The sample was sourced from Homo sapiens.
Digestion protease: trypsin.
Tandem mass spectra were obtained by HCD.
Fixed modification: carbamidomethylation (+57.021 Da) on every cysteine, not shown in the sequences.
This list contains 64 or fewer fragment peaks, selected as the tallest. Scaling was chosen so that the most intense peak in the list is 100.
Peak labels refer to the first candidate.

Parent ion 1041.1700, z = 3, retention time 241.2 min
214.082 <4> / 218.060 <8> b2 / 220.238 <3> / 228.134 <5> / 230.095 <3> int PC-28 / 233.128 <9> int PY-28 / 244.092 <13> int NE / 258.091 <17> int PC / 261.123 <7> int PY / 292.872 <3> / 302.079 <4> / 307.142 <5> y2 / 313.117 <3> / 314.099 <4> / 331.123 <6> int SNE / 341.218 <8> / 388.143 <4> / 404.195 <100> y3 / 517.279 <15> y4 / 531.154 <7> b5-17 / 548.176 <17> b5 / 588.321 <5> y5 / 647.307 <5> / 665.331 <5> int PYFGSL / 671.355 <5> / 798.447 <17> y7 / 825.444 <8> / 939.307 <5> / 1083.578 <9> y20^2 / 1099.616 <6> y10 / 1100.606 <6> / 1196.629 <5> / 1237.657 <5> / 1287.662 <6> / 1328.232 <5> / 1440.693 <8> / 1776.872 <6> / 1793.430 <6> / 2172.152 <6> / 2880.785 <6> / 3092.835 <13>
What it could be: {"GCSNEPYFGSLTALVCQHSITPLALPCK selected as M+1": 0.90}
PTMs: only the fixed ones
Formula: C136H214N36O42S3
Calculated mass: 3119.4878 Da
Bonds covered: 9 of 27
From protein: Tensin-3 (TNS3, Q68CZ2)
Protein positions: 1250-1277
Precursor neutral mass: 3120.488 Da (M+1 peak)